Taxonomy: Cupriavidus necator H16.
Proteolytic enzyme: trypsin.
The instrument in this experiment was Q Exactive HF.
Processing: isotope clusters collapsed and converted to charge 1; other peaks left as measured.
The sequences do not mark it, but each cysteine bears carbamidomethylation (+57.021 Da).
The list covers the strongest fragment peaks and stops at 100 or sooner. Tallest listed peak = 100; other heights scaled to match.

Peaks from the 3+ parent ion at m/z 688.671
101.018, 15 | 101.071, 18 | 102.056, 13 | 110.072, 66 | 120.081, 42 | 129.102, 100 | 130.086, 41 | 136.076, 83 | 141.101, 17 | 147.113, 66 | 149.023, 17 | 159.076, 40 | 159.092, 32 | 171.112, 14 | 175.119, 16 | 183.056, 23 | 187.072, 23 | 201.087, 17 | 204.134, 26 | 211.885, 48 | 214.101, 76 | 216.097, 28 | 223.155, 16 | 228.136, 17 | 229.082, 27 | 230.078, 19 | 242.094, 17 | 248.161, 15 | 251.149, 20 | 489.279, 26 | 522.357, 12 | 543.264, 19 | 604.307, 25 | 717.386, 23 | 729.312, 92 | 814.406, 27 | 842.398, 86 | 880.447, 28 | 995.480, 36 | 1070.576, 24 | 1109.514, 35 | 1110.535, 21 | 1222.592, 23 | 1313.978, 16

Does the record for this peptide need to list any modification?
The answer is no.

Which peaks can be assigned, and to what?
147.113: y1 +K; 489.279: y4 +RGE; 604.307: y5 +D; 717.386: y6 +L; 880.447: y7 +Y; 995.480: y8 +D; 1109.514: y9 +N; 1222.592: y10 +L; 187.072: b2 +DA; 729.312: b6; 842.398: b7 +I; 129.102: y1-H2O; 130.086: y1-NH3; 159.076: a2; 814.406: a7; 201.087: internal AE; 228.136: internal LN; 230.078: internal ND; 101.071: imm. Q; 102.056: imm. E; 136.076: imm. Y

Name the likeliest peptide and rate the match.
DAEREQILNDYLDRGEK, probability 99%